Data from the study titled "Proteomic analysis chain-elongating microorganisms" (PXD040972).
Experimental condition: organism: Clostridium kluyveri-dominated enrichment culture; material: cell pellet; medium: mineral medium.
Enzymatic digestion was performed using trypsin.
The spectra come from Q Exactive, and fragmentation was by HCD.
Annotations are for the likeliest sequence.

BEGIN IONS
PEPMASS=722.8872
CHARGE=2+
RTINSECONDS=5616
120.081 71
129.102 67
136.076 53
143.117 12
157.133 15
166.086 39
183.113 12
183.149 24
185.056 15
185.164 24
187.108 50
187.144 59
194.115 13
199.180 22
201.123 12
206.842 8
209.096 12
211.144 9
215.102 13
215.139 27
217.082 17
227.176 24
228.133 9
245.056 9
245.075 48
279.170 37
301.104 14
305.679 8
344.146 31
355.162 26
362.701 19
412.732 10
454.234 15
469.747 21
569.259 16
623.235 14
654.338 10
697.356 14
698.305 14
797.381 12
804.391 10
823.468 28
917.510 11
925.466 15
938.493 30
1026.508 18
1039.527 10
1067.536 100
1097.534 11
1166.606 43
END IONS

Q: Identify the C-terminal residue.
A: Phenylalanine, symbol F.

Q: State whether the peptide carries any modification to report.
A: None to report.

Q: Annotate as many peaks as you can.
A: Imm-F 120.081, y1 166.086, y2 279.170, int VDE 344.146, int PEQ 355.162, b7^2 362.701, b9^2 469.747, int PEQVD 569.259, b8 823.468, b9 938.493, b10 1067.536, b11 1166.606

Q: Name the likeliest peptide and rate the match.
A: AGIKPEQVDEVIF (confidence 99%)

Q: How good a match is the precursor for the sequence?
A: Computed m/z 722.8877, giving -0.8 ppm error.

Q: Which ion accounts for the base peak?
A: Identity of m/z 1067.536: b10 - the first 10 residues (AGIKPEQVDE), charge 1+.